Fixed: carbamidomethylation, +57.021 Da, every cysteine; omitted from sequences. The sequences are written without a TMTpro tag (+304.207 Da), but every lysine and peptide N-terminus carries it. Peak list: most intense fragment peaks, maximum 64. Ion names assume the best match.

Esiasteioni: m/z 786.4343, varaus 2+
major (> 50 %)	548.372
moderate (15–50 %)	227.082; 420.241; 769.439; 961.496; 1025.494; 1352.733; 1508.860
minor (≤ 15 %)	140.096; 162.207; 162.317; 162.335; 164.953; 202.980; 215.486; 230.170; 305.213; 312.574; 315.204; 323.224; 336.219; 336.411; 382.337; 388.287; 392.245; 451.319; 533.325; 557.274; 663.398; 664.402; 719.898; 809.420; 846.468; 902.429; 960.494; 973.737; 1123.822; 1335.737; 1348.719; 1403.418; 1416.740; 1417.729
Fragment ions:
451.319  y1
548.372  y2
663.398  y3
420.241  b1
533.325  b2
960.494  b7-64
392.245  a1
305.213  tag ion
Possible sequences:
#1 DLM(+15.99)GATDPK (confident)
Precursor error: +1.2 ppm
Bonds covered: 5 of 8
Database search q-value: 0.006
Residues the ladder does not order: M3-T6

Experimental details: For digestion, trypsin was used. Analysis was carried out on Orbitrap Exploris 480. Where isotope peaks gave a fragment's charge, it was converted to its singly charged m/z.